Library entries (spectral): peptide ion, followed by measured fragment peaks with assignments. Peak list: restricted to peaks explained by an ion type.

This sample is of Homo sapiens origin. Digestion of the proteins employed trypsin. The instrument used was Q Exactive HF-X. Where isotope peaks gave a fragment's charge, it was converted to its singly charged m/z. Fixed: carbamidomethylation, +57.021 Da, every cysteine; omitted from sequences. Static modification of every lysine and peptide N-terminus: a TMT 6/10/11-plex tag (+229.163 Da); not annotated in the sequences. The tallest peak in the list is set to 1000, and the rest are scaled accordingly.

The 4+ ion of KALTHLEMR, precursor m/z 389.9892
'110.072','1000' immonium H|'771.551','617' b3|
'872.599','472' b4|'658.467','442' b2|
'743.556','397' a3|'306.160','393' y2|
'435.202','329' y3|'548.287','315' y4|
'175.119','248' y1|'630.472','208' a2|
'230.171','158' tag ion|'981.663','151' a5|
'587.431','147' b1|'1009.661','128' b5|
'158.093','121' y1-NH3|'685.346','113' y5|
'427.798','110' b4-H2O++|'289.134','98' y2-NH3|
'559.435','67' a1|'417.192','62' y3-H2O|
'243.135','52' internal LE|'215.140','46' internal LT|
'112.087','34' immonium R-NH3|'223.156','26' internal HL-CO|
'251.151','25' internal HL|'104.053','22' immonium M|
'239.114','17' internal TH|'211.119','16' internal TH-CO|
'418.176','16' y3-NH3|'531.260','15' y4-NH3|
'102.055','10' immonium E
Confidence: almost certain, 99%

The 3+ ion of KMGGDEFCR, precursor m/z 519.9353
'230.171','1000' tag ion|'1076.583','732' b6|
'175.119','634' y1|'611.262','419' y4|
'474.274','411' b5++|'120.081','411' immonium F|
'1048.588','360' a6|'133.043','326' immonium C(cam)|
'559.435','282' a1|'318.124','206' y2-NH3|
'482.219','193' y3|'587.430','181' b1|
'158.093','172' y1-NH3|'112.087','124' immonium R-NH3|
'335.150','91' y2|'690.476','87' a2|
'104.053','81' immonium M|'102.055','70' immonium E|
'718.471','58' b2|'971.373','57' y8|
'840.334','51' y7|'775.491','47' b3|
'465.192','43' y3-NH3
Confidence: almost certain, 99%

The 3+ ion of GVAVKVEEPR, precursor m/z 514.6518
'272.173','1000' y2|'230.171','868' tag ion|
'175.119','370' y1|'1141.738','334' b7|
'1270.781','301' b8|'1242.786','213' a8|
'913.626','187' b5|'255.146','182' y2-NH3|
'386.261','134' b2|'1012.695','109' b6|
'1113.742','101' a7|'457.299','83' b3|
'158.093','72' y1-NH3|'556.367','67' b4|
'984.699','60' a6|'112.087','57' immonium R-NH3|
'287.192','52' b1|'885.632','49' a5|
'358.266','46' a2|'401.215','45' y3|
'1085.659','40' y7|'102.055','39' immonium E|
'254.162','35' y2-H2O|'429.304','33' a3|
'1156.692','32' y8|'528.372','32' a4|
'1255.757','23' y9|'157.109','22' y1-H2O|
'306.161','19' y5-H2O++
Confidence: almost certain, 99%

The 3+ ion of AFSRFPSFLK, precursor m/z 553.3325
'120.081','1000' immonium F|'230.171','593' tag ion|
'376.277','313' y1|'674.384','218' b4-NH3|
'691.411','208' b4|'820.515','179' y5|
'489.361','138' y2|'723.463','106' y4|
'301.208','100' b1|'821.453','99' b5-NH3|
'636.430','82' y3|'448.277','79' b2|
'273.213','45' a1|'535.310','35' b3|
'332.161','33' internal FPS|'112.087','32' immonium R-NH3|
'1254.729','28' a9|'663.415','26' a4|
'1005.539','23' b7-NH3|'314.151','22' internal FPS-H2O|
'1022.565','19' b7|'1282.717','18' b9|
'420.282','18' a2|'994.570','16' a7|
'838.480','15' b5
Confidence: almost certain, 99%

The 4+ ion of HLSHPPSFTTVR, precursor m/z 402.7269
'120.081','1000' immonium F|'175.119','794' y1|
'110.071','789' immonium H|'704.406','731' b4|
'676.411','565' a4|'375.236','519' y3|
'230.171','504' tag ion|'567.346','460' b3|
'367.230','400' b1|'480.317','394' b2|
'476.284','357' y4|'686.395','343' b4-H2O|
'274.188','255' y2|'282.146','250' internal PPS|
'549.335','195' b3-H2O|'264.135','183' internal PPS-H2O|
'158.093','158' y1-NH3|'173.129','146' internal LS-CO|
'195.113','114' internal PP|'257.161','109' y2-NH3|
'157.098','100' internal PS-CO|'185.092','89' internal PS|
'484.772','81' b7-H2O++ 13C|'484.269','74' b7-H2O++|
'339.234','72' a1|'112.087','72' immonium R-NH3|
'623.352','60' y5|'197.104','60' internal SH-CO|
'201.124','59' internal LS|'167.118','55' internal PP-CO|
'184.119','43' b1++|'783.448','42' b5-H2O|
'452.323','39' a2|'235.119','35' internal HP|
'429.214','35' internal PPSF|'167.082','33' internal PS-H2O|
'539.352','33' a3|'710.383','29' y6|
'175.108','29' internal TT-CO|'225.099','29' internal SH|
'203.103','27' internal TT|'870.516','27' a6|
'898.513','24' b6
Confidence: almost certain, 99%